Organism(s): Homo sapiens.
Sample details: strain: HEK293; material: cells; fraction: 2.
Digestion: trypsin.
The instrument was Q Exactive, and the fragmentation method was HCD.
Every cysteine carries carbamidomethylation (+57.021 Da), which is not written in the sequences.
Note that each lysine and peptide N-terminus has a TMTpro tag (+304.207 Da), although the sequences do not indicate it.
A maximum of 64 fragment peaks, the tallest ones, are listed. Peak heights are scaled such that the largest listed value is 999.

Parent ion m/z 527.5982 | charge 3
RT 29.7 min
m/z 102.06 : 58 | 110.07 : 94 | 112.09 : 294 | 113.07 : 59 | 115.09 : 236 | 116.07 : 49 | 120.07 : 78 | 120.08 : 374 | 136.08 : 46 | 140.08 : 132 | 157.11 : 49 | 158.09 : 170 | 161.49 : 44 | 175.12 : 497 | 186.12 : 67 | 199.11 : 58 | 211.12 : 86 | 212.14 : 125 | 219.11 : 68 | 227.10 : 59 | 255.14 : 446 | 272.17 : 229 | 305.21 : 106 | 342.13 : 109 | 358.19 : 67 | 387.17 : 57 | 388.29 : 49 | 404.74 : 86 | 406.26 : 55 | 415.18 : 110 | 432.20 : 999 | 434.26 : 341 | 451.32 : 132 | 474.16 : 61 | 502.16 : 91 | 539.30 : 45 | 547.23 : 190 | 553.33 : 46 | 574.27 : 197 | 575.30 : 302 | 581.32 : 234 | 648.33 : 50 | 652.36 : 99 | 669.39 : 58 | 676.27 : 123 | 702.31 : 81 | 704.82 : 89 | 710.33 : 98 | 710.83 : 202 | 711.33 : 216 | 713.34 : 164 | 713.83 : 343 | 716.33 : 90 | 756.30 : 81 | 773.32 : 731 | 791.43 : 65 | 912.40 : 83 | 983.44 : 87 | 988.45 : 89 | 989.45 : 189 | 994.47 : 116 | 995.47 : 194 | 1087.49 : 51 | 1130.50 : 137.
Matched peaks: 175.12 [y(1) +R], 272.17 [y(2) +P], 432.20 [y(3) +C], 547.23 [y(4) +D], 676.27 [y(5) +E], 773.32 [y(6) +P], 387.17 [y(6)^2], 574.27 [y(9)^2 +FAR], 434.26 [b(1) +E], 581.32 [b(2) +F], 652.36 [b(3) +A], 404.74 [b(4)^2 +R], 575.30 [b(7)^2 +PED], 157.11 [y(1)-H2O], 158.09 [y(1)-NH3], 255.14 [y(2)-NH3], 415.18 [y(3)-NH3], 756.30 [y(6)-NH3], 912.40 [y(7)-NH3], 983.44 [y(8)-NH3], 1130.50 [y(9)-NH3], 791.43 [b(4)-NH3], 406.26 [a(1)], 553.33 [a(2)], 199.11 [PE-CO internal], 219.11 [FA internal], 227.10 [PE internal], 342.13 [PED internal], 502.16 [PEDC internal], 102.06 [imm E], 112.09 [imm R-NH3], 120.08 [imm F], 305.21 [intact tag]
Hits:
1) EFARPEDCPR (secure, 99%)
Modified residues: only the fixed ones | Formula: C61[13C]7H106N18[15N]2O21S | Explained intensity: 66% | Bond coverage: 9 of 9 | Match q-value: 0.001 | Order not fixed by the main ion series: none